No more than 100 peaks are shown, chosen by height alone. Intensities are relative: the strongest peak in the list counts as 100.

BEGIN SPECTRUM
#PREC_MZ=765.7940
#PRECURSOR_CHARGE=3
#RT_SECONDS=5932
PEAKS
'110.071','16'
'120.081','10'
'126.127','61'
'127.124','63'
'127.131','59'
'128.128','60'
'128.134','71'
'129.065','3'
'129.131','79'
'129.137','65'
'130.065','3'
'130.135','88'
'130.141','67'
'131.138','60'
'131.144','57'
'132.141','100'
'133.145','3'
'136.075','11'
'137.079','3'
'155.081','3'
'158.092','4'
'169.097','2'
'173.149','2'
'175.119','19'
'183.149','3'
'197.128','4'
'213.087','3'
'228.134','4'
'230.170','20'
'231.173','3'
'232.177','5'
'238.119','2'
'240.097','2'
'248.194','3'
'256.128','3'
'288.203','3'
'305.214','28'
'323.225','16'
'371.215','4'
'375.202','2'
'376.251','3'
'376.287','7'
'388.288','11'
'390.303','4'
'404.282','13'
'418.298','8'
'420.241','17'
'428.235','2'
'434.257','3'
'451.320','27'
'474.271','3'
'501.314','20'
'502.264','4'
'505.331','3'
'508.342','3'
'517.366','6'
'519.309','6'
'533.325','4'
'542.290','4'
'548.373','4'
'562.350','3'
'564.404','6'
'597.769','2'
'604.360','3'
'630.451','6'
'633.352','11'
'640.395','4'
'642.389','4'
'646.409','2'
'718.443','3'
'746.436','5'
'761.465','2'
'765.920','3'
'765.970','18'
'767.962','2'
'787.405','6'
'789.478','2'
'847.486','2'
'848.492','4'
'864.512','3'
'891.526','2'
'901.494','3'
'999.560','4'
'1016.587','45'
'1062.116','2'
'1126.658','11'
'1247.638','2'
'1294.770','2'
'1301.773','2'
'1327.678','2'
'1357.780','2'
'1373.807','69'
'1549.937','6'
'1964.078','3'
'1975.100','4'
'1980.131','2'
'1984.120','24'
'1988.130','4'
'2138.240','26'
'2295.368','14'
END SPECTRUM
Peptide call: (tmtpro)-DVNITK(tmtpro)PASVFVQLR
Posterior probability: 99%
Alternatives: none in contention
Monoisotopic mass: 2294.3607 Da
Precursor mass error: -0.3 ppm
Bonds covered: 10 of 14
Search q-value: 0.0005
Stretches of unproven order: P7-A8, V10-Q13
Peak assignments: y1 at 175.119, y2 at 288.203, y6 at 761.465, y7 at 848.492, y9 at 1016.587, y11 at 1549.937, b1 at 420.241, b2 at 519.309, b3 at 633.352, b4 at 746.436, b5 at 847.486, b6++ at 640.395, b9++ at 767.962, y1-NH3 at 158.092, y9-NH3 at 999.560, a4 at 718.443, precursor at 2295.368, int PAS-H2O at 238.119, int PAS at 256.128, int FVQ at 375.202, int VFVQ at 474.271, int PASVF at 502.264, imm F at 120.081, whole tag at 305.214, tag reporter at 126.127, tag reporter at 127.124, tag reporter at 127.131, tag reporter at 128.128, tag reporter at 128.134, tag reporter at 129.131, tag reporter at 129.137, tag reporter at 130.135, tag reporter at 130.141, tag reporter at 131.138, tag reporter at 131.144, tag reporter at 132.141, tag reporter at 133.145

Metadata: Sample source (organism): Mus musculus. Recorded for this sample: material: chondrocytes; extract: total protein (unenriched); fraction: 06. Proteins were proteolysed with trypsin. Instrument | Orbitrap Fusion Lumos.